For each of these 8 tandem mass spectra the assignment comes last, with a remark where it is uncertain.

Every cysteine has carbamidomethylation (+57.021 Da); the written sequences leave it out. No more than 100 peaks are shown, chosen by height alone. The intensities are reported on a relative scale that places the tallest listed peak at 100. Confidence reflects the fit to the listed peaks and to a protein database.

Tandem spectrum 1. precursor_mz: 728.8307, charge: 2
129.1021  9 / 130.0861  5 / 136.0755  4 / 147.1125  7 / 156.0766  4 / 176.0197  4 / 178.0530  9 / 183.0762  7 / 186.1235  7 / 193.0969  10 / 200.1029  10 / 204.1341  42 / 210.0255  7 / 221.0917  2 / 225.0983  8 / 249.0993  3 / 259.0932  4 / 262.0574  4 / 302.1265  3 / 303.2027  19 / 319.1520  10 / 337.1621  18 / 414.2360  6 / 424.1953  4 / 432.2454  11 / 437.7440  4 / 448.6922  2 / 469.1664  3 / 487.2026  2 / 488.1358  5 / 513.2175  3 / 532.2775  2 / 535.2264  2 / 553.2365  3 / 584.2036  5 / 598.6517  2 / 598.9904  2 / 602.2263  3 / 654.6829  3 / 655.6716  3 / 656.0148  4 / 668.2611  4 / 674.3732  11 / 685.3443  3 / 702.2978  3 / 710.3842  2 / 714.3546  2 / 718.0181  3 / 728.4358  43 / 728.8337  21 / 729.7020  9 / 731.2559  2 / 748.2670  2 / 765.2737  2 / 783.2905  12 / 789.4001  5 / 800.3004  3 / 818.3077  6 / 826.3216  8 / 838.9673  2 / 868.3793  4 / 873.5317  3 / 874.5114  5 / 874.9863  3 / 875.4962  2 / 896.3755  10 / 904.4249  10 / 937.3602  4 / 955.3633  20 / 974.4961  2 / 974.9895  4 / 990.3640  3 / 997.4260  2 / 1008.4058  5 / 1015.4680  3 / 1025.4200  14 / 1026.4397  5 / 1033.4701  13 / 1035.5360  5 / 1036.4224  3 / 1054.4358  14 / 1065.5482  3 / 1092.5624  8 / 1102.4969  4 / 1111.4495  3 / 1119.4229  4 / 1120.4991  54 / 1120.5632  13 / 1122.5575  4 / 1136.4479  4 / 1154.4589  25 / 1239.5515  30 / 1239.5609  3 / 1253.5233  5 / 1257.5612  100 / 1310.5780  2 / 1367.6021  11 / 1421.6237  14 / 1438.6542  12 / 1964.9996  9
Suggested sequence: AQHSEDDLEEVGK
Estimated probability: 0.99
Assigned peaks: y1-H2O (129.1021), y1-NH3 (130.0861), y1 (147.1125), b2-NH3 (183.0762), y2-H2O (186.1235), b2 (200.1029), y2 (204.1341), internal-HS (225.0983), internal-EE (259.0932), y3 (303.2027), b3-H2O (319.1520), b3 (337.1621), y4-H2O (414.2360), b4 (424.1953), y4 (432.2454), b8++ (448.6922), internal-HSED (469.1664), internal-DLEE (487.2026), b9++ (513.2175), b5-H2O (535.2264), b5 (553.2365), b6 (668.2611), y6 (674.3732), precursor++ (728.8337), b7-H2O (765.2737), b7 (783.2905), y7 (789.4001), a8 (868.3793), b8 (896.3755), y8 (904.4249), a9 (997.4260), b9 (1025.4200), y9 (1033.4701), y10-H2O (1102.4969), y10 (1120.4991), b10-H2O (1136.4479), b10 (1154.4589), y11-H2O (1239.5515), b11 (1253.5233), y11 (1257.5612), y12-H2O (1367.6021)

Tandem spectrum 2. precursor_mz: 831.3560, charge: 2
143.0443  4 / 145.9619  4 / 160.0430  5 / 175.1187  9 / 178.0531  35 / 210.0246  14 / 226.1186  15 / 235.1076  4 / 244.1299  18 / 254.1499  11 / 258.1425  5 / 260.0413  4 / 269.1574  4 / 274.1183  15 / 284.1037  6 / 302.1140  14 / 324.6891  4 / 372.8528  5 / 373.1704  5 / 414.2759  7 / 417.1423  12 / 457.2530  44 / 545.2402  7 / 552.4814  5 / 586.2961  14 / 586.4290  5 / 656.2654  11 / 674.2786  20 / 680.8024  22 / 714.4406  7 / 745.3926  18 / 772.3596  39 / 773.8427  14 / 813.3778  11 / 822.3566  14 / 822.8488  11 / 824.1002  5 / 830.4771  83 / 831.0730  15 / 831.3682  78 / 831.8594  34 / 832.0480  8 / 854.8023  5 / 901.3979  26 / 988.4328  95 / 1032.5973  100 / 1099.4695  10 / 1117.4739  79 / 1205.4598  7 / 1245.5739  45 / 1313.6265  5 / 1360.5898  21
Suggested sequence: DWDKESEGEEPAGGR
Estimated probability: 0.99
Assigned peaks: y1 (175.1187), internal-PAG (226.1186), internal-DK (244.1299), a2 (274.1183), b2-H2O (284.1037), b2 (302.1140), internal-DKE (373.1704), b3 (417.1423), y5 (457.2530), b4 (545.2402), y6 (586.2961), b5-H2O (656.2654), b5 (674.2786), y13++ (680.8024), y8 (772.3596), y14++ (773.8427), precursor-H2O++ (822.3566), y9 (901.3979), y10 (988.4328), y11-H2O (1099.4695), y11 (1117.4739), b10 (1205.4598), y12 (1245.5739), y13 (1360.5898)

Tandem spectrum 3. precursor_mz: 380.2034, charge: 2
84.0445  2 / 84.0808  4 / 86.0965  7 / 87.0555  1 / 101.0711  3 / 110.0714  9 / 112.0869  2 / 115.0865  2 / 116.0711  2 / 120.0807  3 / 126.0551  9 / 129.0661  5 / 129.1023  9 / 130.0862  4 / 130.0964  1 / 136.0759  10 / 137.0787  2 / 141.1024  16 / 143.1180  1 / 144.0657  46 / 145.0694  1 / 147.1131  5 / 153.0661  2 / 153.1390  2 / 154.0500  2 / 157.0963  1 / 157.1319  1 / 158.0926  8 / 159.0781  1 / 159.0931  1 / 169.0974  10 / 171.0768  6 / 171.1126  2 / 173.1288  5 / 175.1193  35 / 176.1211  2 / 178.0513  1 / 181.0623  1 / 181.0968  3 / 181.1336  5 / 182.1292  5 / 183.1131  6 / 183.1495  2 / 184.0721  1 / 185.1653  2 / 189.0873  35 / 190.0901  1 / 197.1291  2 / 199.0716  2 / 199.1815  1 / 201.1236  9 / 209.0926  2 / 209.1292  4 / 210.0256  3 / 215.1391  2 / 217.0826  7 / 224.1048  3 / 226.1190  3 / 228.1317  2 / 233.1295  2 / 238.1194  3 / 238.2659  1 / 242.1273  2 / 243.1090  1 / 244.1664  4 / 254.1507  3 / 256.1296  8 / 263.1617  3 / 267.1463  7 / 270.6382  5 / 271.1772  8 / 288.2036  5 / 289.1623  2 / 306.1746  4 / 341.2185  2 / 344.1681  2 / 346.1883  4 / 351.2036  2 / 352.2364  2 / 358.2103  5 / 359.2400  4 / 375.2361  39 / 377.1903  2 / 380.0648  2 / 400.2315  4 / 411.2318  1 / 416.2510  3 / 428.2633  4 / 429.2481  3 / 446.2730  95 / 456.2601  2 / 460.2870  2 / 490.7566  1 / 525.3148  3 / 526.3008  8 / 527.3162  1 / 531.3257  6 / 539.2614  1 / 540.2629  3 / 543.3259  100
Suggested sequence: DTPASLR
Estimated probability: 0.85
Assigned peaks: imm L/I (86.0965), imm R-NH3 (112.0869), internal-PA-CO (141.1024), y1-NH3 (158.0926), internal-AS (159.0781), internal-PA (169.0974), internal-SL-CO (173.1288), y1 (175.1193), y1 isotope (176.1211), internal-SL-H2O (183.1131), a2 (189.0873), a2 isotope (190.0901), b2-H2O (199.0716), internal-SL (201.1236), b2 (217.0826), internal-PAS-H2O (238.1194), internal-PAS (256.1296), y5-H2O++ (263.1617), y2-NH3 (271.1772), y2 (288.2036), y3-NH3 (358.2103), y3 (375.2361), y4-H2O (428.2633), y4-NH3 (429.2481), y4 (446.2730), y5-H2O (525.3148), y5-NH3 (526.3008), y5 (543.3259)

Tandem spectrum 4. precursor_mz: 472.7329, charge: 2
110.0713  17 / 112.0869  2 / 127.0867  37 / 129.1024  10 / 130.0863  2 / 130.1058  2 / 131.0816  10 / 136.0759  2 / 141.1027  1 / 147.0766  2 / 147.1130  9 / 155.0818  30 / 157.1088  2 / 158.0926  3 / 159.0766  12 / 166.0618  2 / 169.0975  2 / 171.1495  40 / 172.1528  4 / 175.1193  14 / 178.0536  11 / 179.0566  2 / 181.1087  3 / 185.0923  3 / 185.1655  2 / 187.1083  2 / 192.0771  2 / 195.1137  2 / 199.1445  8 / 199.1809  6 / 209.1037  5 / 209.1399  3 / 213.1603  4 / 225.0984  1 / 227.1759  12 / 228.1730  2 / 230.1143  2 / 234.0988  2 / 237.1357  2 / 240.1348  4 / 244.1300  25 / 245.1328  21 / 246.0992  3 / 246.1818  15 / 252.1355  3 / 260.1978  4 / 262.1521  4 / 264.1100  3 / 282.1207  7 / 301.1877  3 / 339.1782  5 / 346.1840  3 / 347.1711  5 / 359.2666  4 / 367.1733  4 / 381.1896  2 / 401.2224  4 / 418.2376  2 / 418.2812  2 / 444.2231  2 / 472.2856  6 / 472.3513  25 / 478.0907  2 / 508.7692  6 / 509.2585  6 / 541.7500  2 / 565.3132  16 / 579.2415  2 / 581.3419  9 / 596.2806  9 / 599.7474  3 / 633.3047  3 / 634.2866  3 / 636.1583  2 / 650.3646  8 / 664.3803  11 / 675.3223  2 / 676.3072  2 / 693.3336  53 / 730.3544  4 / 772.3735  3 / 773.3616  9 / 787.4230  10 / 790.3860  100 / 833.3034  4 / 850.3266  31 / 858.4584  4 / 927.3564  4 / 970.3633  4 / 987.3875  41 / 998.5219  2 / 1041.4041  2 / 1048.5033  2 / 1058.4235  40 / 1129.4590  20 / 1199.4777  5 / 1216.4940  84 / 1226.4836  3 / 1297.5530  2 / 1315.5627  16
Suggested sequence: GPPFNQER
Estimated probability: 0.35
Assigned peaks: imm R-NH3 (112.0869), a2 (127.0867), b2 (155.0818), y1-H2O (157.1088), y1-NH3 (158.0926), y1 (175.1193), b3 (252.1355), y5++ (347.1711), b4-H2O (381.1896), y7++ (444.2231), y5-H2O (675.3223), y5-NH3 (676.3072), y5 (693.3336), y6-H2O (772.3735), y6-NH3 (773.3616), y6 (790.3860)

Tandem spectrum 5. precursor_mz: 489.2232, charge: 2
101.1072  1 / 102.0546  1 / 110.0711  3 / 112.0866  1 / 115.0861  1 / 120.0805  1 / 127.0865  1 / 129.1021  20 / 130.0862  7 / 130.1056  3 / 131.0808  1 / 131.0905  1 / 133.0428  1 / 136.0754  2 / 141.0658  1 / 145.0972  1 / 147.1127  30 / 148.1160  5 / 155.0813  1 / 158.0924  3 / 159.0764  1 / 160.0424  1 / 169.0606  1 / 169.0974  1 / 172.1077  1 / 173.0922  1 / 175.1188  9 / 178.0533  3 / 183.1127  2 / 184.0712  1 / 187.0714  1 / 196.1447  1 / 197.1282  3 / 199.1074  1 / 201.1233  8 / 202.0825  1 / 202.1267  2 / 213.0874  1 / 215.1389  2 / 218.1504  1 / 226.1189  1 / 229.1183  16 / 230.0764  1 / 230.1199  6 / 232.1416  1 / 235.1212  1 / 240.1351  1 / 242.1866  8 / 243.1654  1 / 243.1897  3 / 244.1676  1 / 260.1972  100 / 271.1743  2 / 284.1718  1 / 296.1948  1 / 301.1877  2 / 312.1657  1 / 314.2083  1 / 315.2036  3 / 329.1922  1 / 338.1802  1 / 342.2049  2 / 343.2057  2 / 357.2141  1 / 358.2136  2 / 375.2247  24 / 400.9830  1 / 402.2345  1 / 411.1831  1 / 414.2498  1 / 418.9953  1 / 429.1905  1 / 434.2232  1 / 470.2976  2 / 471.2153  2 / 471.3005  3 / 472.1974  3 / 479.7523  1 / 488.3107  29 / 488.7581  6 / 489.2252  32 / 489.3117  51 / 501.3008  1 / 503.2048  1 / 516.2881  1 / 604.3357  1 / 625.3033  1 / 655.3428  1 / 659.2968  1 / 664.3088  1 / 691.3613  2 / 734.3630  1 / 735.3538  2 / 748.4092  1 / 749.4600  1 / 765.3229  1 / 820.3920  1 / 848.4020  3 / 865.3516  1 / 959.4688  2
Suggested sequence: none found

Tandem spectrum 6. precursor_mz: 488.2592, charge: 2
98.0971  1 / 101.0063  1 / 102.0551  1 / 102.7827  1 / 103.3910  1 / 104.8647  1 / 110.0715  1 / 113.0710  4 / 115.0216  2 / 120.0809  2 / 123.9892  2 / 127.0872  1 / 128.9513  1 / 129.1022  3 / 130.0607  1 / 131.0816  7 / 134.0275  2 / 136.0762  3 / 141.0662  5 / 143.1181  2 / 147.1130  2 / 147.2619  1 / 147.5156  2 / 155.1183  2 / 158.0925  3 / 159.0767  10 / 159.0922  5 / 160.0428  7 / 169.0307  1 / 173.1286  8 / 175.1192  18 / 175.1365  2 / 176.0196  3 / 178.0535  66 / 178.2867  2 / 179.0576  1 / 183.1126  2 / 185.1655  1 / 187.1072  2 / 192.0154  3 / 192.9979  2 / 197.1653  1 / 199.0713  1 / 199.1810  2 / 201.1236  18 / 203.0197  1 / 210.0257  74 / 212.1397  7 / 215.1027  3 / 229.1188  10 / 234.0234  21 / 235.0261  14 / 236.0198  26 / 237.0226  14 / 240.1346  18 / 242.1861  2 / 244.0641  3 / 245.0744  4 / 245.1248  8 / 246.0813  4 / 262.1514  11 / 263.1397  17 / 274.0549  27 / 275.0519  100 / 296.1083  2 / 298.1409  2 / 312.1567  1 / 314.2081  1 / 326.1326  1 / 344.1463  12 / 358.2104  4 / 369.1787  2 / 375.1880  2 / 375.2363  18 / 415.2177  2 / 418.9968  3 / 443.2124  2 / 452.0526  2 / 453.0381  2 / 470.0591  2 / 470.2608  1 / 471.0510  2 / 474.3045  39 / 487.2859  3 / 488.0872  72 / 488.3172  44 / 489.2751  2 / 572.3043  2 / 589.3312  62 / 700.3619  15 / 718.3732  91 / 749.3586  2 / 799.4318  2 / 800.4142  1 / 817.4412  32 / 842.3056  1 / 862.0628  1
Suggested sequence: GTVEDVISR
Estimated probability: 0.99
Assigned peaks: imm E (102.0551), a2 (131.0816), b2-H2O (141.0662), y1-NH3 (158.0925), b2 (159.0767), internal-TV-CO (173.1286), y1 (175.1192), internal-TV-H2O (183.1126), internal-DV-CO (187.1072), internal-TV (201.1236), internal-DV (215.1027), internal-VE (229.1188), b3-H2O (240.1346), y2-NH3 (245.1248), y2 (262.1514), internal-VED-H2O (326.1326), internal-VED (344.1463), y3-NH3 (358.2104), b4-H2O (369.1787), y3 (375.2363), internal-DVIS (415.2177), internal-VEDV (443.2124), y4 (474.3045), y5-NH3 (572.3043), y5 (589.3312), y6-H2O (700.3619), y6 (718.3732), y7-H2O (799.4318), y7-NH3 (800.4142), y7 (817.4412)

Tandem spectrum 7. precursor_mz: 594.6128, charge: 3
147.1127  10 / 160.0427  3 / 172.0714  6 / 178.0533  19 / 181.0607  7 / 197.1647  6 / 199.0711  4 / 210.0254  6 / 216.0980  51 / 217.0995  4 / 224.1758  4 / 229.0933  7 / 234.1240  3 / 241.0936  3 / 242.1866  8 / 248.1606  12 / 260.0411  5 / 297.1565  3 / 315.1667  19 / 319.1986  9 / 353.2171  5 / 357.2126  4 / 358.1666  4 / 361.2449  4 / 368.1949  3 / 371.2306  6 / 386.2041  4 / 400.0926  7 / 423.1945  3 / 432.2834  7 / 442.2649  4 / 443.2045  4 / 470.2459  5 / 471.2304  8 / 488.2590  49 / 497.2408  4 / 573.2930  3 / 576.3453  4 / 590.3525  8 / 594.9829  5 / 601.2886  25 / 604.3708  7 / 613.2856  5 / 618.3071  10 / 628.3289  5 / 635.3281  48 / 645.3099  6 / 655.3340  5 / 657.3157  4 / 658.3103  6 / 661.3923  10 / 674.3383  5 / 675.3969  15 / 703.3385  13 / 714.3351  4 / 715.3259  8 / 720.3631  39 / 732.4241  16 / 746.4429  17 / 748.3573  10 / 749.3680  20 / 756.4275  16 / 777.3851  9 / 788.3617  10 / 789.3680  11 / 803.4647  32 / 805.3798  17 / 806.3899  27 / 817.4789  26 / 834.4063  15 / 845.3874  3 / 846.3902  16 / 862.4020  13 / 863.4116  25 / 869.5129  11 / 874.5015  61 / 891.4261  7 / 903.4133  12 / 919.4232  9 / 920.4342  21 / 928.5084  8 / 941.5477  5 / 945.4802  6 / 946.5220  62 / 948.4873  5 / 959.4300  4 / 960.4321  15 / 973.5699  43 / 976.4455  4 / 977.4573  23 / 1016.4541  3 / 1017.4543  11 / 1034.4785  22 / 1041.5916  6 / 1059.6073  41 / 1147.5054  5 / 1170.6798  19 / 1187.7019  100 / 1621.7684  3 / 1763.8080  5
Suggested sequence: unknown

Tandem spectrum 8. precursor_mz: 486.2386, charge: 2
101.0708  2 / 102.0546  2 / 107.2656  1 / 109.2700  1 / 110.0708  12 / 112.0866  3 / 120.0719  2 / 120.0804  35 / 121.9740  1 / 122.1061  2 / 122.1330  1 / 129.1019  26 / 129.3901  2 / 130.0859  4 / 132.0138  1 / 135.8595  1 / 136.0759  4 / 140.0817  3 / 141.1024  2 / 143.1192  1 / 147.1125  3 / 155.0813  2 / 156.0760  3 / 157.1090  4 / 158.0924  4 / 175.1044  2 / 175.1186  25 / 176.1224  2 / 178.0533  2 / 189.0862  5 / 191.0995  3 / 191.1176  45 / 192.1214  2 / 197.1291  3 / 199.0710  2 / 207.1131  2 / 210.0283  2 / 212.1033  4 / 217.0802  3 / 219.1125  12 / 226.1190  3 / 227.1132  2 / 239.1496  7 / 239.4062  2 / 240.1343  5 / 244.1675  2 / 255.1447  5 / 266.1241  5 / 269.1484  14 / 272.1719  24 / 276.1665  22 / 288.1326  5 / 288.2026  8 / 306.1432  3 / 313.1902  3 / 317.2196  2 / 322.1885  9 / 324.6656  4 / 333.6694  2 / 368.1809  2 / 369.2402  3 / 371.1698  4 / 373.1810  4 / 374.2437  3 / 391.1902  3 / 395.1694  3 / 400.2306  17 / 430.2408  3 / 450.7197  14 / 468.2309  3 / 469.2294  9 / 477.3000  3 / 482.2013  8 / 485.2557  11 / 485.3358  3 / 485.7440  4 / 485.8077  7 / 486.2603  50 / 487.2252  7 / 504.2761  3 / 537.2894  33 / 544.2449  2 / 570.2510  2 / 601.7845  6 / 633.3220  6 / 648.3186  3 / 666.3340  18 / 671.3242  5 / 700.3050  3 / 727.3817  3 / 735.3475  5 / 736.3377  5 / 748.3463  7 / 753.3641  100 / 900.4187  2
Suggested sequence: unknown

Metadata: Source organism: Mus musculus. Mouse spermatogonial stem cells were differentiated in vitro for 48 h by co-culture with testicular somatic cells, and lysates were used for pull-down with biotinylated histone H3 peptides. Unmodified H3, H3K9me2 and H3S10ph peptide baits (three replicates each) were compared to identify modification-specific binding proteins. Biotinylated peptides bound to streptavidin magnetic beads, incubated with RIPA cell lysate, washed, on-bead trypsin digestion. Digestion enzyme: trypsin. Data acquired on Orbitrap Fusion Lumos. Peaks come from MaxQuant's processed lists, in which most multiply charged fragments are given as 1+.